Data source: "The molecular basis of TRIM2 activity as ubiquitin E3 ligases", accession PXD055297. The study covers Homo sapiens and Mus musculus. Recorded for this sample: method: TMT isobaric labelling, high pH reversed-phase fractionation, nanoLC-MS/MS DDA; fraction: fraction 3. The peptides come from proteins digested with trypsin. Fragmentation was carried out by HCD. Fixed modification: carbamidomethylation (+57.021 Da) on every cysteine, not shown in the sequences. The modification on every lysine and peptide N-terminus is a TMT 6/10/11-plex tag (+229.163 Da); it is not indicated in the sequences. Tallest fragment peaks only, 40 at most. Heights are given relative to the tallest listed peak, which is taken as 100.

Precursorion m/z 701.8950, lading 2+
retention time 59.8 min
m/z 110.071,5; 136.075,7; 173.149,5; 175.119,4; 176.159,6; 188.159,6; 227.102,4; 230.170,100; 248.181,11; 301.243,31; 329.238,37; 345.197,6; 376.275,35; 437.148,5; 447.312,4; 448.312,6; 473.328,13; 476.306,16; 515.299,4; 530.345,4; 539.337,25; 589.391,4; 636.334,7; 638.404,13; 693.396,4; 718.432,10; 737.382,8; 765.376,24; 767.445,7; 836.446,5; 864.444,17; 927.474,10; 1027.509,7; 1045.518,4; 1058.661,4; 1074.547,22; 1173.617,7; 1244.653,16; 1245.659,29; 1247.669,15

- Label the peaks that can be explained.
  376.275 (y1); 539.337 (y2); 638.404 (y3); 767.445 (y4); 927.474 (y5); 1074.547 (y6); 329.238 (b1); 476.306 (b2); 636.334 (b3); 765.376 (b4); 864.444 (b5); 1027.509 (b6); 301.243 (a1); 448.312 (a2); 737.382 (a4); 836.446 (a5); 437.148 (internal FCE); 136.075 (Y immonium); 230.170 (cleaved tag)

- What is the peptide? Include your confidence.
  #1 VFCEVYK 0.99

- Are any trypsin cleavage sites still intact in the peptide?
  Zero missed sites.

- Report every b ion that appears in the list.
  b1, b2, b3, b4, b5 and b6.

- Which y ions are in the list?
  y1, y2, y3, y4, y5 and y6.